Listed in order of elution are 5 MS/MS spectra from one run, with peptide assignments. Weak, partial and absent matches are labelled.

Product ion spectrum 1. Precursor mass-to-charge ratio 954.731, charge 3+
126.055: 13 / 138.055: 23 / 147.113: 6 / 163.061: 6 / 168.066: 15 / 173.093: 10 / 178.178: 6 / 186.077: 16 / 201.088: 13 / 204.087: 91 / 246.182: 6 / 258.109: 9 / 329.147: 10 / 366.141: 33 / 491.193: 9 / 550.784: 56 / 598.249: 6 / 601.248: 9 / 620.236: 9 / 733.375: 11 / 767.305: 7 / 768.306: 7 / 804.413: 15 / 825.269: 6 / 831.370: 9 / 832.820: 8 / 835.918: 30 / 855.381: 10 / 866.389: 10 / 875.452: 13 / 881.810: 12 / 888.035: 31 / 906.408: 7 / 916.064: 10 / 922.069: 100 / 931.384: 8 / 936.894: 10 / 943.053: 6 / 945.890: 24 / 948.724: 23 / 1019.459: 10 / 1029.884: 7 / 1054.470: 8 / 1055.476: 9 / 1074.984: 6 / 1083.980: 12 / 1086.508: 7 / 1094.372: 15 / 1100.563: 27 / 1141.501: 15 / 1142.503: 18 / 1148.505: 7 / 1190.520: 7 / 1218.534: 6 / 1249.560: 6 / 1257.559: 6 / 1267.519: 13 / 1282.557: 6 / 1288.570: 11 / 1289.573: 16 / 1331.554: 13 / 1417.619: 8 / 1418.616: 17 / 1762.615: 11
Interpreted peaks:
147.11	y1 +K
246.18	y2 +V
733.38	y7
804.41	y8 +A
875.45	y9 +A
1100.56	y11 +PQ
550.78	y11++
835.92	y16++
1019.46	y19++ +EGT(ph)
1083.98	y20++ +E
1148.51	y21++ +E
1267.52	y23++ +GT(ph)
1331.55	y25++ +GA
888.04	y25+++
201.09	b2 +AE
258.11	b3 +G
329.15	b4 +A
825.27	b8
1762.62	b16
881.81	b16++
1029.88	b19++ +PQA
1074.98	y20-H2O++
1218.53	y23-H3PO4++
1282.56	y25-H3PO4++
598.25	b7-H3PO4
1094.37	b11-H3PO4
768.31	b15-H3PO4++
832.82	b16-H3PO4++
173.09	a2
922.07	p-H3PO4+++
948.72	p-H2O+++
Best hit: AEGAGT(ph)EEEGT(ph)PKESEPQAAADATEVK
Confidence in the match: 0.95
PTMs: phosphorylation on T6 and phosphorylation on T11
Observed mass: 2861.171 Da

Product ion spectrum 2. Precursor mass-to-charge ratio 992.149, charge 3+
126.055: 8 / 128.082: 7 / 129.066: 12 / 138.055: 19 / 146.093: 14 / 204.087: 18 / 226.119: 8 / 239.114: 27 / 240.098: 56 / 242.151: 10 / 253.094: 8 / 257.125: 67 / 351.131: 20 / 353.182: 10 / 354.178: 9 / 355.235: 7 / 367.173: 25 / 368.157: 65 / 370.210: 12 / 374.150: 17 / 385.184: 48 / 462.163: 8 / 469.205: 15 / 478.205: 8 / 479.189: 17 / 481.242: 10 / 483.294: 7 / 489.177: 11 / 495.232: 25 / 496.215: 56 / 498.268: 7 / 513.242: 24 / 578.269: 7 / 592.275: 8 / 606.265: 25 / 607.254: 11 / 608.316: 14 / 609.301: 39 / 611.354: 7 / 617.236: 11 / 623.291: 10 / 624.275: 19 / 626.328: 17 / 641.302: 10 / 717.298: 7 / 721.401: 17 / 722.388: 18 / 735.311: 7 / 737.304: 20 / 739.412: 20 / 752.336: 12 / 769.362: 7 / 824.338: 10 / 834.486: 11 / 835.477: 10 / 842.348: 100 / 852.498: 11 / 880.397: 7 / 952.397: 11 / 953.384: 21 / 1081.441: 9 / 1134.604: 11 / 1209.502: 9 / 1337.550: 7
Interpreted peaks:
374.15	y3 +HMS
489.18	y4 +N(deam)
617.24	y5 +Q
842.35	y7 +PQ
257.13	b2 +QQ
385.18	b3 +Q
513.24	b4 +Q
626.33	b5 +L
739.41	b6 +L
852.50	b7 +I
824.34	y7-H2O
952.40	y8-H2O
953.38	y8-NH3
1081.44	y9-NH3
1209.50	y10-NH3
1337.55	y11-NH3
239.11	b2-H2O
240.10	b2-NH3
367.17	b3-H2O
368.16	b3-NH3
495.23	b4-H2O
496.22	b4-NH3
608.32	b5-H2O
609.30	b5-NH3
721.40	b6-H2O
722.39	b6-NH3
834.49	b7-H2O
835.48	b7-NH3
226.12	internal QP
242.15	internal QL
253.09	internal N(deam)H
354.18	internal QQP
355.24	internal QLL
370.21	internal QQL
469.21	internal PQQN(deam)
483.29	internal QQLL
498.27	internal QQQL
606.27	internal PQQN(deam)H
737.30	internal PQQN(deam)HM
Best hit: QQQQLLIQQQQQQQQQQPQQN(deam)HMS
Confidence in the match: 0.85
Also possible: none of these [0.15]
PTMs: deamidation on N21
Observed mass: 2973.425 Da

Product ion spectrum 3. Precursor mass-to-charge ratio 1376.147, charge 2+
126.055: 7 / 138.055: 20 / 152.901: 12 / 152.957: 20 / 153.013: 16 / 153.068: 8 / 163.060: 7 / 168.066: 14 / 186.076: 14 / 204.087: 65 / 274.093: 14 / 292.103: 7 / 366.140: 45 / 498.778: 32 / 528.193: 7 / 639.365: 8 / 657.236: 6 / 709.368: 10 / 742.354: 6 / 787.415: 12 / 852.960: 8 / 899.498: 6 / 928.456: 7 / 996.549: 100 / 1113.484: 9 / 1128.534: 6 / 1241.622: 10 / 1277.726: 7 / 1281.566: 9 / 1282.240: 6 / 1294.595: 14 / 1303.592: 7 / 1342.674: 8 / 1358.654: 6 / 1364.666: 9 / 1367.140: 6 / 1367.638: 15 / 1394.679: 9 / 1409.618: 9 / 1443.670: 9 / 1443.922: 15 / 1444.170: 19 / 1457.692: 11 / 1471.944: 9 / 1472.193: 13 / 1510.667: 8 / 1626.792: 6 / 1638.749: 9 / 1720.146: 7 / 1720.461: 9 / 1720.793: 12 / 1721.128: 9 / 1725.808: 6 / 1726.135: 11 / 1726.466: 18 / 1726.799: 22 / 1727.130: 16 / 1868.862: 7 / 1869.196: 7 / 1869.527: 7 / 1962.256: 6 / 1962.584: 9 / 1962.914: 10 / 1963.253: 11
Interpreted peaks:
787.42	y7
1294.60	y11
1409.62	y12 +N(deam)
1510.67	y13 +T
742.35	b6
928.46	b8 +SV
1128.53	b10 +AE
1241.62	b11 +I
1342.67	b12 +T
1457.69	b13 +N(deam)
1367.14	p-H2O++
1367.64	p-NH3++
Best hit: AYHEQLSVAEITN(deam)AC(cam)FEPANQMVK
Confidence in the match: 0.90
PTMs: deamidation on N13 and carbamidomethylation on C15
Observed mass: 2750.279 Da

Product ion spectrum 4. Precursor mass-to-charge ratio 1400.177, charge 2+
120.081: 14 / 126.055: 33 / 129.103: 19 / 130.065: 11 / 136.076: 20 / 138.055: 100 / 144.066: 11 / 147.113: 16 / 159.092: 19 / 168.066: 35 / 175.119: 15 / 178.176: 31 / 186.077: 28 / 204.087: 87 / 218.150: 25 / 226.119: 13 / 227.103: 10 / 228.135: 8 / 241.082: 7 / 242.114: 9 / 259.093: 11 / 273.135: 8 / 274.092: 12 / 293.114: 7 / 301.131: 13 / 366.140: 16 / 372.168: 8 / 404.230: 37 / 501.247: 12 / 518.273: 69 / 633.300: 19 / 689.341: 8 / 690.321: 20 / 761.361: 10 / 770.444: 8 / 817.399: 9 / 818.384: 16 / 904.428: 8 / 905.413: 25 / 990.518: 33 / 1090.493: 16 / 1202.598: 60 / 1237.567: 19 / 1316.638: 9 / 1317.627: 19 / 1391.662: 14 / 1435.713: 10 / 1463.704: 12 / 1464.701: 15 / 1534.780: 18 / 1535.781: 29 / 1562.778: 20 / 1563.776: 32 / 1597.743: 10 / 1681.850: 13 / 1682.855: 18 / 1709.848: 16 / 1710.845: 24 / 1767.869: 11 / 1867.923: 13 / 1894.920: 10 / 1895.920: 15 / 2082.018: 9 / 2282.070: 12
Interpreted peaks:
147.11	y1 +K
218.15	y2 +A
404.23	y3 +W
518.27	y4 +N
633.30	y5 +N(deam)
690.32	y6 +G
761.36	y7 +A
818.38	y8 +G
905.41	y9 +S
1090.49	y11 +GQ
1237.57	y12 +F
1597.74	y15 +NFV
242.11	b3 +SGP
990.52	b9
1202.60	b11 +PD
1316.64	b12 +N
1463.70	b13 +F
1562.78	b14 +V
1709.85	b15 +F
1894.92	b17 +GQ
2282.07	b22
129.10	y1-H2O
501.25	y4-NH3
1435.71	a13
1534.78	a14
1681.85	a15
1391.66	p-NH3++
273.14	internal NW-CO
301.13	internal NW
372.17	internal NWA
120.08	immonium F
159.09	immonium W
1464.70	b13 13C
1535.78	a14 13C
1563.78	b14 13C
1682.86	a15 13C
1710.85	b15 13C
1895.92	b17 13C
Best hit: SGPFGQIFRPDNFVFGQSGAGN(deam)NWAK
Confidence in the match: 0.98
PTMs: deamidation on N22
Observed mass: 2798.339 Da

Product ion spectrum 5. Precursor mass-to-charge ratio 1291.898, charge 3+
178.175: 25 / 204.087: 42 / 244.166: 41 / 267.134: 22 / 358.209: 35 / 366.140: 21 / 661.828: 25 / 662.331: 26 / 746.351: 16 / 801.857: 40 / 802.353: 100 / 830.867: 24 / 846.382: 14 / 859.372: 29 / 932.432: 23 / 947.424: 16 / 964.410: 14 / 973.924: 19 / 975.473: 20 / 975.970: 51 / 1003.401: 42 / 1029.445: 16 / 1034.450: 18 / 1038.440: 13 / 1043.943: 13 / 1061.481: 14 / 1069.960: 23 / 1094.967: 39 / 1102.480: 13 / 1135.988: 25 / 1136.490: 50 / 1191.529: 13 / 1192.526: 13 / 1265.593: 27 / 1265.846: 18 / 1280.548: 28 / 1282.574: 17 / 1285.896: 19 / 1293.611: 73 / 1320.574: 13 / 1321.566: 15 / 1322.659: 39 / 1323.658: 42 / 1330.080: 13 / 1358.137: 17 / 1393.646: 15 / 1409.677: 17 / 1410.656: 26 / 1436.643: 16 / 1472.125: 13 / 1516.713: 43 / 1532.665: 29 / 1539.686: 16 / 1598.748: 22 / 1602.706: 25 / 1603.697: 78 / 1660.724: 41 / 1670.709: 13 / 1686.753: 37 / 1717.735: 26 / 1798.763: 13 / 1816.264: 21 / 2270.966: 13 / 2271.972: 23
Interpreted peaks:
244.17	y2 +PK
358.21	y3 +N
746.35	y6 +DC(cam)I
932.43	y7 +W
1061.48	y8 +Q(deam)
1192.53	y9 +M
1321.57	y10 +E
1603.70	y13 +PGQ
802.35	y13++
1717.74	y14 +N
859.37	y14++
973.92	y17++ +GTA
1038.44	y18++ +E
1102.48	y19++ +Q
846.38	b7
947.42	b8 +T
1034.45	b9 +S
1282.57	b11 +TF
1410.66	b12 +Q
1539.69	b13 +E
1670.71	b14 +M
1798.76	b15 +Q
964.41	b16++ +E
2270.97	b20
1135.99	b20++
1029.45	y18-H2O++
1069.96	b19-H2O++
1285.90	p-H2O+++
1136.49	b20++ 13C
2271.97	b20 13C
Best hit: HDFIGEFTSTFQEMQEGTANPGQEMQ(deam)WDC(cam)INPK
Confidence in the match: 0.55
Also possible: HDFIGEFTSTFQEMQEGTANPGQ(deam)EMQWDC(cam)INPK [0.20]; HDFIGEFTSTFQEMQEGTAN(deam)PGQEMQWDC(cam)INPK [0.15]; HDFIGEFTSTFQEMQEGTANPGQEMQWDC(cam)INPK selected as M+1 [0.05]
Observed mass: 3872.672 Da

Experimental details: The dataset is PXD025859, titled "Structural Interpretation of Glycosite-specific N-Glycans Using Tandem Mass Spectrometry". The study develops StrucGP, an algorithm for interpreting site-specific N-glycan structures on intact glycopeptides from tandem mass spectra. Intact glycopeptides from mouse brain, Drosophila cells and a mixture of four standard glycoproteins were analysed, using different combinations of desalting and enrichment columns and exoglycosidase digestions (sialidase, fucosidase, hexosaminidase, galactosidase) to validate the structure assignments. Proteins reduced (DTT), alkylated (iodoacetamide), trypsin digested twice, desalted on C18/HLB; intact glycopeptides enriched by Oasis MAX and/or ZIC-HILIC in different orders; some treated with exoglycosidases; LC-MS/MS on Orbitrap Fusion Lumos with stepped collision energy. Recorded for this sample: organism: Mus musculus; material: brain; treatment: untreated; extract: MAX glycopeptide enrichment. Protein cleavage by trypsin. Acquisition: HCD on Orbitrap Fusion Lumos.